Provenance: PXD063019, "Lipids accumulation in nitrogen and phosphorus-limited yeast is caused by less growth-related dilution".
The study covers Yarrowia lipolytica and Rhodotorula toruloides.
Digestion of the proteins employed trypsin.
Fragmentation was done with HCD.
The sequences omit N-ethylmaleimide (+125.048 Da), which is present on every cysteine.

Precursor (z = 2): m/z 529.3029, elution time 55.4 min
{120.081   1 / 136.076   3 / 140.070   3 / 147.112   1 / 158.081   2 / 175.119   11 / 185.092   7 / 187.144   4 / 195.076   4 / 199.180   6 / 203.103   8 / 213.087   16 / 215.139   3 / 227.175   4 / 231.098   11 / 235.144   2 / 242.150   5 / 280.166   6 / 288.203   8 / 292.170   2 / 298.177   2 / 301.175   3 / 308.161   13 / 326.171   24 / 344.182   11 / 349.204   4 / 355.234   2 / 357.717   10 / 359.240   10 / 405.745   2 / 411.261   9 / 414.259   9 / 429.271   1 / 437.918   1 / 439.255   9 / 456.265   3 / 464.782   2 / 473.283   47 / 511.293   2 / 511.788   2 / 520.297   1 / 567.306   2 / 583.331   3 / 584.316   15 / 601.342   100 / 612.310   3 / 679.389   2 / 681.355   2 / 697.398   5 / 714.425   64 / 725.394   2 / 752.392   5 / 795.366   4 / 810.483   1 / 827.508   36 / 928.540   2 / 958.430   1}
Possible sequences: {"ETLLQNALR": "secure"}
Formula: C45H80N14O15 | Precursor mass error: -1.4 ppm | Precursor neutral mass: 1056.591 Da
Peak annotations:
m/z 175.119: y1
m/z 288.203: y2
m/z 359.240: y3
m/z 473.283: y4
m/z 601.342: y5
m/z 301.175: y5^2
m/z 714.425: y6
m/z 357.717: y6^2
m/z 827.508: y7
m/z 414.259: y7^2
m/z 464.782: y8^2
m/z 231.098: b2
m/z 344.182: b3
m/z 584.316: y5-NH3
m/z 697.398: y6-NH3
m/z 349.204: y6-NH3^2
m/z 810.483: y7-NH3
m/z 405.745: y7-NH3^2
m/z 213.087: b2-H2O
m/z 326.171: b3-H2O
m/z 439.255: b4-H2O
m/z 681.355: b6-H2O
m/z 752.392: b7-H2O
m/z 203.103: a2
m/z 520.297: precursor-H2O^2
m/z 187.144: int TL-CO
m/z 199.180: int LL-CO
m/z 215.139: int TL
m/z 227.175: int LL
m/z 242.150: int LQ
m/z 355.234: int LLQ